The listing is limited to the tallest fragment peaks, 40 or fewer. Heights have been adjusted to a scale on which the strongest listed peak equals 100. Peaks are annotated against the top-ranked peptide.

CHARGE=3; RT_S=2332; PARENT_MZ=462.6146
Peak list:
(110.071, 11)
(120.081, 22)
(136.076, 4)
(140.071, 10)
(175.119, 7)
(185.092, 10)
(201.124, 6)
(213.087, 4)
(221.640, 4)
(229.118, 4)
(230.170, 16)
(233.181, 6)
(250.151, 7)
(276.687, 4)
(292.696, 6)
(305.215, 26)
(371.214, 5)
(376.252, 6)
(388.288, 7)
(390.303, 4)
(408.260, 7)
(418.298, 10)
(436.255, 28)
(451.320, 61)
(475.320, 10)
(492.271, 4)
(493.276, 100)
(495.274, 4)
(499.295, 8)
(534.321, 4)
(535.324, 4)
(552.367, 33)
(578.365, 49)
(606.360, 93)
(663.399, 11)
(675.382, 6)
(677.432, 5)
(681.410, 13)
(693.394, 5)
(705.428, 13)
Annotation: y1 +K[TMTpro] (451.320), y2 +T (552.367), y2^2 (276.687), y3 +E (681.410), b1 +[TMTpro]-M (436.255), b2 +G (493.276), b3 +L (606.360), b4 +V (705.428), y3-H2O (663.399), a1 (408.260), a3 (578.365), a4 (677.432), VE-CO internal (201.124), VE internal (229.118), cleaved tag (305.215)
Likeliest peptide: [TMTpro]-MGLVETK[TMTpro] [very strong, 99%]
Elemental formula: C49[13C]14H110N10[15N]4O17S; Backbone bonds with an ion: 6 of 6; Precursor neutral mass: 1384.822 Da; Residues whose order the peaks leave open: none

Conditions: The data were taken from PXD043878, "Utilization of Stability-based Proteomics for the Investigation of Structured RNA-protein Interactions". Organism: Homo sapiens. Recorded for this sample: strain: LNCaP; material: nuclear lysate. The sample was digested using trypsin. Acquisition: HCD on Orbitrap Exploris 480.